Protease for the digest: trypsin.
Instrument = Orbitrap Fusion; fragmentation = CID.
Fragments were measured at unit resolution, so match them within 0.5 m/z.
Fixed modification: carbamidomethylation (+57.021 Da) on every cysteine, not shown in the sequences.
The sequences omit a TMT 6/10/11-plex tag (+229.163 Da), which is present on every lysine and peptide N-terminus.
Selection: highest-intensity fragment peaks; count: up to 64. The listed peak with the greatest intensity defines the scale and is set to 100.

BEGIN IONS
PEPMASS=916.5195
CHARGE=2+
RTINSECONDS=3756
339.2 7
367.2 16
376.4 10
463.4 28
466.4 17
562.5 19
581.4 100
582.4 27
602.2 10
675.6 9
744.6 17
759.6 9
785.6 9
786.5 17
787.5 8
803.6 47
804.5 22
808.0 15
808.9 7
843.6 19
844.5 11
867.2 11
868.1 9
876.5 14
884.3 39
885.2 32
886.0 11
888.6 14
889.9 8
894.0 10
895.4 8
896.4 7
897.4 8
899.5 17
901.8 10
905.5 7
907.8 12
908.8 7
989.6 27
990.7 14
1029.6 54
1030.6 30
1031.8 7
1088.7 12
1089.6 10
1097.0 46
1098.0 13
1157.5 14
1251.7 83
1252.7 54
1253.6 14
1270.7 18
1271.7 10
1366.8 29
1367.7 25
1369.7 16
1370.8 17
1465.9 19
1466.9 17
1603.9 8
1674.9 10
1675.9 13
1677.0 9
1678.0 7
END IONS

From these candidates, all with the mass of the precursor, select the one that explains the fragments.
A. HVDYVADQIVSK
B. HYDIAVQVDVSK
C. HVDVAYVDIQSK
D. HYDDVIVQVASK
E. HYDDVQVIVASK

HVDYVADQIVSK, candidate A.

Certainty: 99%
Assignments:
339.2: a_1
367.2: b_1
376.4: y_1
463.4: y_2
466.4: b_2
562.5: y_3
581.4: b_3
582.4: b_3 13C
675.6: y_4
744.6: b_4
785.6: y_5-H2O
786.5: y_5-NH3
787.5: y_5-NH3 13C
803.6: y_5
804.5: y_5 13C
843.6: b_5
844.5: b_5 13C
897.4: b_6-NH3
907.8: prec-H2O^2
989.6: y_7
990.7: y_7 13C
1029.6: b_7
1030.6: b_7 13C
1088.7: y_8
1089.6: y_8 13C
1157.5: b_8
1251.7: y_9
1252.7: y_9 13C
1270.7: b_9
1271.7: b_9 13C
1366.8: y_10
1367.7: y_10 13C
1369.7: b_10
1370.8: b_10 13C
1465.9: y_11
1466.9: y_11 13C